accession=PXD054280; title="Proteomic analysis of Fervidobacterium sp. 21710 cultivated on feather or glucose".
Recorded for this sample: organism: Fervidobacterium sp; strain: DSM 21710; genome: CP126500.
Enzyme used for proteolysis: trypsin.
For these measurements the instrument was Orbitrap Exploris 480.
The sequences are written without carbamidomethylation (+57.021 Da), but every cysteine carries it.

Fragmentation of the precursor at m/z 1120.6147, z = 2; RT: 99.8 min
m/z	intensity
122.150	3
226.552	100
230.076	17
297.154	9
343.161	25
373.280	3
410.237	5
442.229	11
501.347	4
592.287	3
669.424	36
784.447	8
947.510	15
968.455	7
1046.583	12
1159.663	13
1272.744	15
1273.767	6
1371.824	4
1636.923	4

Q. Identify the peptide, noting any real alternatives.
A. DNLVYTYVLLVYDPAQILK
Certainty: 99%

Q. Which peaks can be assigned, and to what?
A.
230.076  b2+
297.154  internal PAQ
343.161  b3+
373.280  y3+
410.237  internal PAQI
442.229  b4+
501.347  y4+
669.424  y6+
784.447  y7+
947.510  y8+
968.455  b8+
1046.583  y9+
1159.663  y10+
1272.744  y11+
1371.824  y12+

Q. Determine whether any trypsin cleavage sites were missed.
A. Missed sites: 0.

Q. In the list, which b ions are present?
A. b2, b3, b4 and b8.

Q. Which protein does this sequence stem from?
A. Uncharacterized protein (ENT78_02605, A0A7V4KC95, Fervidobacterium pennivorans), residues 161 to 179 (shared; other genes: 1).